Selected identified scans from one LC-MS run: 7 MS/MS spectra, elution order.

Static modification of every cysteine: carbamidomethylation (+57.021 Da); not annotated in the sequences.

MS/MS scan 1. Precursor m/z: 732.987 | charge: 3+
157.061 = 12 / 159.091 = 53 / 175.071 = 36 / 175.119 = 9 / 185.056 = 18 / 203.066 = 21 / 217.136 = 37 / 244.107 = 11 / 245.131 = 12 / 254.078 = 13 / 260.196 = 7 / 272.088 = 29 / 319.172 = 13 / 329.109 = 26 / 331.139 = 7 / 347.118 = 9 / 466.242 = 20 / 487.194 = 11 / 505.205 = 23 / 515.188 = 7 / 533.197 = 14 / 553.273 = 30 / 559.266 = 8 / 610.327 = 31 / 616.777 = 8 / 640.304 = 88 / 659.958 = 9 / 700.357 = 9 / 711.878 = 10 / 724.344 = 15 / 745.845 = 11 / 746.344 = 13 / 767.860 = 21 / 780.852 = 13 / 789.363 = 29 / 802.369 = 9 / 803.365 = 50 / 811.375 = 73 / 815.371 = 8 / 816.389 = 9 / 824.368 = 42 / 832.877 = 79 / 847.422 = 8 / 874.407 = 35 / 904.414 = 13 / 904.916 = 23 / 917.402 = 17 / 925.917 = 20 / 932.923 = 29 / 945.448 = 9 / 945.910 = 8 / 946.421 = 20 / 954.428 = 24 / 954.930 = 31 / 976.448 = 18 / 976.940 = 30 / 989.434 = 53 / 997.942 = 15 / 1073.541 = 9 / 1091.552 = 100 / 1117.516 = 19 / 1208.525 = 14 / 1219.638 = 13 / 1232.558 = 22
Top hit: DSSGWSSSK(carb)DKDAYSSFGSR
Assignment confidence: confident
Mods: carbamylation on K9
Formula: C91H133N27O37
Share of listed intensity explained: 62%
Source protein: ATP-dependent RNA helicase DDX3X (DDX3X, O00571)
Organism: Homo sapiens
Peak annotations: {"imm. W": 159.091, "a2+": 175.071, "y1+": 175.119, "b2-H2O+": 185.056, "b2+": 203.066, "int GW": 244.107, "b3-H2O+": 272.088, "y3+": 319.172, "b4-H2O+": 329.109, "int SGW": 331.139, "b4+": 347.118, "y4+": 466.242, "a5+": 505.205, "b5-H2O+": 515.188, "b5+": 533.197, "y5+": 553.273, "y10++": 559.266, "y11++": 616.777, "y6+": 640.304, "y13++": 745.845, "y13++ M+1": 746.344, "y14-NH3++": 780.852, "y14++": 789.363, "y7+": 803.365, "y15-NH3++": 824.368, "y15++": 832.877, "y8+": 874.407, "y16-NH3++": 917.402, "y16++": 925.917, "y17-NH3++": 945.910, "y17++": 954.428, "y17++ M+1": 954.930, "y9+": 989.434, "y18++": 997.942, "y10+": 1117.516, "b11+": 1208.525, "y11+": 1232.558}

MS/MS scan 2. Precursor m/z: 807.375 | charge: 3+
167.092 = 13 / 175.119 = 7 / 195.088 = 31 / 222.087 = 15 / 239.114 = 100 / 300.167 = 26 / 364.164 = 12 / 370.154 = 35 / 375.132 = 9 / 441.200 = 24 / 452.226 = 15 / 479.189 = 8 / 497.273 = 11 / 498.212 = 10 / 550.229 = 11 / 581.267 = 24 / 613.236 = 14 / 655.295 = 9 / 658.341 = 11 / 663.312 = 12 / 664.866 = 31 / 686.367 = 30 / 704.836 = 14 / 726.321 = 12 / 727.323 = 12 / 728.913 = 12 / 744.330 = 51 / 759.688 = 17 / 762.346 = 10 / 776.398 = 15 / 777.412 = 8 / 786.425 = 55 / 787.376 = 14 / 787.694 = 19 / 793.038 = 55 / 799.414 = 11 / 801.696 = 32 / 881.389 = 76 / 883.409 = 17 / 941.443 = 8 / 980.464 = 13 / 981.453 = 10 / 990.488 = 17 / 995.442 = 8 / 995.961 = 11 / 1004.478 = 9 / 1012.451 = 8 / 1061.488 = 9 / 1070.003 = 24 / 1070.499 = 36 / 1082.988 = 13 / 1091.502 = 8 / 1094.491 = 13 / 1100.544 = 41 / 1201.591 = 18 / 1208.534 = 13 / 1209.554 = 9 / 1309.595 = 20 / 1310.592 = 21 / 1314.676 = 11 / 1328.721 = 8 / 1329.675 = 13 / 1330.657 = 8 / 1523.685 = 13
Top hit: THMQDLK(carb)DVTNNVHYENYR
Assignment confidence: confident
Mods: carbamylation on K7
Formula: C102H154N32O35S
Share of listed intensity explained: 45%
Source protein: Septin-7 (SEPTIN7, Q16181)
Organism: Homo sapiens
Peak annotations: {"y1+": 175.119, "b2+": 239.114, "b3+": 370.154, "int MQD": 375.132, "y6++": 441.200, "y3+": 452.226, "b4+": 498.212, "y4+": 581.267, "b5+": 613.236, "y10++": 655.295, "y11++": 704.836, "b6+": 726.321, "y5+": 744.330, "y12++": 762.346, "precursor-NH3+++": 801.696, "y6+": 881.389, "y7+": 980.464, "b8+": 1012.451, "y17-NH3++": 1082.988, "y17++": 1091.502, "y8+": 1094.491, "y9+": 1208.534, "y10+": 1309.595, "y10+ M+1": 1310.592, "y12+": 1523.685}

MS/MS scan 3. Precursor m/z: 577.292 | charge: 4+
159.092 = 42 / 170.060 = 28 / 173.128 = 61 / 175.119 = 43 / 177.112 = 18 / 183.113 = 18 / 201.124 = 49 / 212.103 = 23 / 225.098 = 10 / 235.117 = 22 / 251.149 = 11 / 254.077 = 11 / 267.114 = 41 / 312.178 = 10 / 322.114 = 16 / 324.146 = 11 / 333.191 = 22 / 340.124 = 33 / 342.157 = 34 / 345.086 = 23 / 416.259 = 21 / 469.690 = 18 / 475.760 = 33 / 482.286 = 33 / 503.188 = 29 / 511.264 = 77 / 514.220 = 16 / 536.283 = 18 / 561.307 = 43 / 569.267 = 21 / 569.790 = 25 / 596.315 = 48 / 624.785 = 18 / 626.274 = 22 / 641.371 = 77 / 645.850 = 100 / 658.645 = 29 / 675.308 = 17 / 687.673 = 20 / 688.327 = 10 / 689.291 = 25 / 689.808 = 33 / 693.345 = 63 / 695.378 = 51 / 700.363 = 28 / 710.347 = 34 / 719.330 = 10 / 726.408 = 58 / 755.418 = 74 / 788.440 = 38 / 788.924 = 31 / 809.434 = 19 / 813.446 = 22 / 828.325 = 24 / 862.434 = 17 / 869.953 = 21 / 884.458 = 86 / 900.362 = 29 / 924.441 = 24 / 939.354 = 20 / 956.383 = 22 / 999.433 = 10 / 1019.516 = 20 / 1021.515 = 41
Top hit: (carb)-GKSDHYWVVGIHENPQQLR
Assignment confidence: confident
Mods: carbamylation on the N-terminus
Formula: C102H152N32O30
Share of listed intensity explained: 45%
Source protein: WD repeat and HMG-box DNA-binding protein 1 (WDHD1, O75717)
Organism: Homo sapiens
Peak annotations: {"imm. W": 159.092, "y1+": 175.119, "b2-NH3+": 212.103, "int IH": 251.149, "int SDH-H2O": 322.114, "int SDH": 340.124, "y3+": 416.259, "int SDHY": 503.188, "y8++": 511.264, "y10++": 596.315, "y5+": 641.371, "y11++": 645.850, "y17+++": 693.345, "y12++": 695.378, "y6+": 755.418, "y14++": 869.953, "y7+": 884.458, "b7-NH3+": 900.362, "b8-NH3+": 999.433, "y8+": 1021.515}

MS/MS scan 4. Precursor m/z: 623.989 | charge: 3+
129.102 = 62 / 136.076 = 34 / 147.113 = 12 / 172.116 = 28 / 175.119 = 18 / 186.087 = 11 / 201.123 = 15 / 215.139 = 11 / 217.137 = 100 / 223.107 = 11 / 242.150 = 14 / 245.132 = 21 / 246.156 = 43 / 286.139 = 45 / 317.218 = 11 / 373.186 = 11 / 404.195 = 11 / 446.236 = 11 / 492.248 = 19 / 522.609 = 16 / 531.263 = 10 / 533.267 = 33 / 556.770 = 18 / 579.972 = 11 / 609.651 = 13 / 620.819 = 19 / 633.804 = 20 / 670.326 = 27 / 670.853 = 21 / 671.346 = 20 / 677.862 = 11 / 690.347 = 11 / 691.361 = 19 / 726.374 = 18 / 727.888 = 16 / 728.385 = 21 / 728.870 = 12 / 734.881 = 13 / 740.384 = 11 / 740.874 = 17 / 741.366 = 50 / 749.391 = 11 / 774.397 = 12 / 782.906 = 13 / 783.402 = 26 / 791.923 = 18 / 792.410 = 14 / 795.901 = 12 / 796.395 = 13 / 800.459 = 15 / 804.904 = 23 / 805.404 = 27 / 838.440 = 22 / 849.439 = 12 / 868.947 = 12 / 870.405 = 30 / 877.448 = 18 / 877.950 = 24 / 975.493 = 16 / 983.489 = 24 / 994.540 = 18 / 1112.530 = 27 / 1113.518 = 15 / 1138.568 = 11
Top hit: (carb)-MLQTLKELEAHSAEAR
Assignment confidence: confident
Mods: carbamylation on the N-terminus
Formula: C78H132N24O27S
Share of listed intensity explained: 30%
Source protein: Myb-binding protein 1A (MYBBP1A, Q9BQG0)
Organism: Homo sapiens
Peak annotations: {"y1+": 175.119, "y2+": 246.156, "y4+": 446.236, "y9++": 492.248, "y5+": 533.267, "y10++": 556.770, "y11++": 620.819, "y6+": 670.326, "y13++": 727.888, "y13++ M+1": 728.385, "y7+": 741.366, "y14-H2O++": 782.906, "y14-NH3++": 783.402, "y8+": 870.405, "y9+": 983.489, "y10+": 1112.530}

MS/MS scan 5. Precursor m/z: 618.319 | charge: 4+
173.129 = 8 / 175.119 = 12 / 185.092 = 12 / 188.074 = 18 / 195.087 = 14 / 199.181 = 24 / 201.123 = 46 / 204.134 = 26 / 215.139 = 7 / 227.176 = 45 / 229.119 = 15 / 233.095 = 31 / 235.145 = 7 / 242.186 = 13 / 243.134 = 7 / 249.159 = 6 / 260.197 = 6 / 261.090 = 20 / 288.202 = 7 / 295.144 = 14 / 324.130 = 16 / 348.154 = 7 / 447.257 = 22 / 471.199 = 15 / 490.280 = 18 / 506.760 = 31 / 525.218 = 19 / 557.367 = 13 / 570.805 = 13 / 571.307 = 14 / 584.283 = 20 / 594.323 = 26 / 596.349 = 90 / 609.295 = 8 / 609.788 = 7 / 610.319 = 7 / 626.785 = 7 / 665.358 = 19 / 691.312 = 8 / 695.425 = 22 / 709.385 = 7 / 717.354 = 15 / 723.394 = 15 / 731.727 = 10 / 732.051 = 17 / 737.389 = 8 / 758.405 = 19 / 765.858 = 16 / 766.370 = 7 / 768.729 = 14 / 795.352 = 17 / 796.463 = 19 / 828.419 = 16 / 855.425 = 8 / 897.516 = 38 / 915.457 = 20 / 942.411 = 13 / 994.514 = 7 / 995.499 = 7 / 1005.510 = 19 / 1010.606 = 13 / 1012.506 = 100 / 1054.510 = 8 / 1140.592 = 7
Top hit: (carb)-MEKGEHSIVYLKPSYAFGSVGK
Assignment confidence: confident
Mods: carbamylation on the N-terminus
Formula: C112H172N28O33S
Share of listed intensity explained: 33%
Source protein: Peptidyl-prolyl cis-trans isomerase FKBP4 (FKBP4, Q02790)
Organism: Homo sapiens
Peak annotations: {"y2+": 204.134, "int GEH": 324.130, "int PSY": 348.154, "y5+": 447.257, "b4-H2O+": 471.199, "y10++": 506.760, "y11++": 570.805, "y11++ M+1": 571.307, "y6+": 594.323, "b10++": 609.295, "y7+": 665.358, "y14++": 758.405, "y8+": 828.419, "y9+": 915.457, "y10-H2O+": 994.514, "y10-NH3+": 995.499, "y10+": 1012.506, "b9+": 1054.510, "y11+": 1140.592}

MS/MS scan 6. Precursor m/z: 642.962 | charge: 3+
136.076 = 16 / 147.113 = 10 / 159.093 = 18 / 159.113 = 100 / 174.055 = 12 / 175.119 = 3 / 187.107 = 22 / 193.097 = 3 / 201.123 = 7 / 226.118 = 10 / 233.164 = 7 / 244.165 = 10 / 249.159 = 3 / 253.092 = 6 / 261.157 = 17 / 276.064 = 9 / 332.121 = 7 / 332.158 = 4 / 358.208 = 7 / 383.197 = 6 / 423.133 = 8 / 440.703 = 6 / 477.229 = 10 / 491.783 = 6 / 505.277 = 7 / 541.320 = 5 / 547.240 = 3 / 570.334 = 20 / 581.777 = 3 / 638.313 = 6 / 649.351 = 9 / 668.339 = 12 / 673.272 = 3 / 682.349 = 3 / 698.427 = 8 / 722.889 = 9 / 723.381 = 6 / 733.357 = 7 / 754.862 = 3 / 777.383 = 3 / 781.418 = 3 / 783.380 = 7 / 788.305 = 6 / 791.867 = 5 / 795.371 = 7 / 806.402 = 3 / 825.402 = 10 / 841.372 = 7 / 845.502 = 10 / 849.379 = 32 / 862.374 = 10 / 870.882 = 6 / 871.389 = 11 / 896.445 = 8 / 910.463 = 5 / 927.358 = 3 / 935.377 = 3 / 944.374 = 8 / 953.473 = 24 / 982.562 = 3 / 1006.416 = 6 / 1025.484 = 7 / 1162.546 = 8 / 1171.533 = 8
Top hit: (carb)-SVDCFLHDFASKSENK
Assignment confidence: confident
Mods: carbamylation on the N-terminus
Formula: C82H123N23O29S
Share of listed intensity explained: 17%
Source protein: Syntaxin-binding protein 3 (STXBP3, O00186)
Organism: Homo sapiens
Peak annotations: {"y1+": 147.113, "y2+": 261.157, "y4+": 477.229, "y10++": 581.777, "y11++": 638.313, "y13++": 791.867, "y14++": 849.379, "y8+": 910.463, "y9+": 1025.484, "y10+": 1162.546}

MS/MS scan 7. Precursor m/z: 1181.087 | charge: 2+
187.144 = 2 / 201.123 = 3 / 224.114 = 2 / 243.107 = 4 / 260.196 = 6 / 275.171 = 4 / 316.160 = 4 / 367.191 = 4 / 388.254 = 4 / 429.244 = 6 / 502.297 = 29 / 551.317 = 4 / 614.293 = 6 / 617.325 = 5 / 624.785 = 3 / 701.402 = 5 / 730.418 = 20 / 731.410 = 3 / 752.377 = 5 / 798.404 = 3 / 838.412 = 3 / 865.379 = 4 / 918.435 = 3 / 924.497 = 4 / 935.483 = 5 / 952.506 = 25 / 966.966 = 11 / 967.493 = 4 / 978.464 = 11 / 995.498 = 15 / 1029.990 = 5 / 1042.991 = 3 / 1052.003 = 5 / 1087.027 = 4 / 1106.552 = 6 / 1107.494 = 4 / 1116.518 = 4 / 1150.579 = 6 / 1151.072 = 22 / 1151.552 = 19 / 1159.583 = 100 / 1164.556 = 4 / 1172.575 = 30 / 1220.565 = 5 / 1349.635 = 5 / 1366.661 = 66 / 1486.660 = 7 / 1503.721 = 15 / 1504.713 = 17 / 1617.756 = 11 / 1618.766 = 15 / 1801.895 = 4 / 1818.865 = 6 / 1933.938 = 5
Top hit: (carb)-ISGKMALNHPYFNDLDNQIK
Assignment confidence: confident
Mods: carbamylation on the N-terminus
Formula: C104H161N29O32S
Share of listed intensity explained: 44%
Source protein: Cyclin-dependent kinase 1 (CDK1, P06493)
Organism: Homo sapiens
Peak annotations: {"int NQ": 243.107, "y2+": 260.196, "y3+": 388.254, "b4+": 429.244, "y4+": 502.297, "b6-NH3+": 614.293, "y5+": 617.325, "y16++": 966.966, "b9+": 995.498, "y9+": 1106.552, "precursor-NH3++": 1172.575, "y11-NH3+": 1349.635, "y11+": 1366.661, "y12+": 1503.721, "y12+ M+1": 1504.713, "y13+": 1617.756, "y13+ M+1": 1618.766, "y15+": 1801.895}

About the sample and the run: The sample is from Homo sapiens. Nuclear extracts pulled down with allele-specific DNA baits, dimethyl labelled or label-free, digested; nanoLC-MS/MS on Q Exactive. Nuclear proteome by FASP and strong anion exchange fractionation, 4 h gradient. The sample: strain: LoVo. The protease used was trypsin. Spectra were acquired by HCD fragmentation.